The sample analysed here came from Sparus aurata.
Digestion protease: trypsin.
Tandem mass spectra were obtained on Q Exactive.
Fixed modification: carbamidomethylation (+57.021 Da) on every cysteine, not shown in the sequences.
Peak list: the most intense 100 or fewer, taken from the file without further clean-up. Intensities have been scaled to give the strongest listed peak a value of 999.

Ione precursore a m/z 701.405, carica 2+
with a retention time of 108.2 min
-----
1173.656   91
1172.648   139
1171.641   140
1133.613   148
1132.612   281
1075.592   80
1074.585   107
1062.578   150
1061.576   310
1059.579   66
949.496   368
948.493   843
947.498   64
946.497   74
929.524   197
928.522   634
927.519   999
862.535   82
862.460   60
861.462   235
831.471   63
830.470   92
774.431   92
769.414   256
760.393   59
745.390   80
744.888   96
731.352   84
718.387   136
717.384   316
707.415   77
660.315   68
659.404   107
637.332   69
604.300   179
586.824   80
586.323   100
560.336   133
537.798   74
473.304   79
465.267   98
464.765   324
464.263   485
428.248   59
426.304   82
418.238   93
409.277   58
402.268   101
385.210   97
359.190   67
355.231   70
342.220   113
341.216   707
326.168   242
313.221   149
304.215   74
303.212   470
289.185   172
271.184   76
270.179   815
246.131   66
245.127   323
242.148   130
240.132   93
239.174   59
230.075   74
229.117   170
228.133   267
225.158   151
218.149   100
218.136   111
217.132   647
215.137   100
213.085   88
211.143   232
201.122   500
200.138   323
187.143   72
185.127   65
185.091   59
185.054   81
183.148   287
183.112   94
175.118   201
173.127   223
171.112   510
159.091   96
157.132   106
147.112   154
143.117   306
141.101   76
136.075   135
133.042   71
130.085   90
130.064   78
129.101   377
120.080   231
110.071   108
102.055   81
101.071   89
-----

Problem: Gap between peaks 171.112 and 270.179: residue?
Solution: Observed 99.067, residue mass 99.068, matched to valine (V).

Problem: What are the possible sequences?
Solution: GLVAISSDVSALAAK - strong

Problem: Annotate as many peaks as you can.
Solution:
y1-H2O 129.101
y1-NH3 130.085
a2 143.117
y1 147.112
b2 171.112
y2-H2O 200.138
y2-NH3 201.122
y2 218.149
b3 270.179
b3 M+1 271.184
y3 289.185
a4 313.221
b4 341.216
b4 M+1 342.220
internal AISS 359.190
y4 402.268
y5 473.304
y6 560.336
y7 659.404
y8 774.431
y9 861.462
y9 M+1 862.460
y10 948.493
y10 M+1 949.496
y11 1061.576
y11 M+1 1062.578
y12 1132.612
y12 M+1 1133.613
Probably co-isolated: DLPFPIIADDKR, charge 2, m/z 700.38; its peaks: y1 175.118, b2 229.117, y2 303.212, b3 326.168, y3 418.238, y5 604.300, y6 717.384, y7 830.470, y8 927.519, y9 1074.585, y10 1171.641